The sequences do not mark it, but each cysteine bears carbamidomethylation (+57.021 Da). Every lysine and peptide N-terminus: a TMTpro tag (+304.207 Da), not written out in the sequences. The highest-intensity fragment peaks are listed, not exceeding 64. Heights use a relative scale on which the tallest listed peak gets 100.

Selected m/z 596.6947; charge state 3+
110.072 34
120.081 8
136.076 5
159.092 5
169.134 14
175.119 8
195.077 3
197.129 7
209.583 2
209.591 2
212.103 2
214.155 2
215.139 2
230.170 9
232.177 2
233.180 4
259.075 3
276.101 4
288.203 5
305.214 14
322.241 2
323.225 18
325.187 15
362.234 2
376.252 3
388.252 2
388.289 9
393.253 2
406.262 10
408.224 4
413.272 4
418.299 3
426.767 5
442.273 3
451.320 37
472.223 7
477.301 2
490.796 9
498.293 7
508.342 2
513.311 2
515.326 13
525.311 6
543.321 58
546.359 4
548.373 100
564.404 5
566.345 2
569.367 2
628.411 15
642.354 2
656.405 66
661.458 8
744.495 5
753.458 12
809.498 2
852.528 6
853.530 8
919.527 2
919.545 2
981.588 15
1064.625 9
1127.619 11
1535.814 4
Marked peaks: 451.32 (y(1) +K), 548.37 (y(2) +P), 661.46 (y(3) +L), 406.26 (b(1) +T), 543.32 (b(2) +H), 656.41 (b(3) +L), 753.46 (b(4) +P), 852.53 (b(5) +V), 426.77 (b(5)^2), 490.80 (b(6)^2 +Q), 1127.62 (b(7) +M(ox)), 744.50 (y(4)-CH4SO), 919.53 (y(5)-NH3), 525.31 (b(2)-H2O), 515.33 (a(2)), 628.41 (a(3)), 169.13 (int. PV-CO), 197.13 (int. PV), 276.10 (int. QM(ox)), 325.19 (int. PVQ), 472.22 (int. PVQM(ox)), 110.07 (immonium H), 305.21 (whole tag)
ID: THLPVQM(ox)LPK
Assignment confidence: secure
PTMs: oxidation on M7 | Molecular formula: C69[13C]14H140N16[15N]4O20S | Calculated monoisotopic mass: 1787.0625 Da | Error: -0.1 ppm | Explained intensity: 71% | Backbone bonds with an ion: 9 of 9 | From protein: Sulfotransferase (LOC103051251, A0A9F2REM3) | Species: Python bivittatus | Measured neutral mass: 1787.062 Da | Order taken from the database: none

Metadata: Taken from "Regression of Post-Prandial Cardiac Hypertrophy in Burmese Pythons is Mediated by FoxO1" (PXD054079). This sample is of Python bivittatus origin. Experimental condition: material: heart ventricle tissue; mixed: pooled feeding timepoints (TMT multiplex). Protein cleavage by trypsin. MS/MS acquired on Q Exactive HF-X. Peaks come from MaxQuant's processed lists, in which most multiply charged fragments are given as 1+.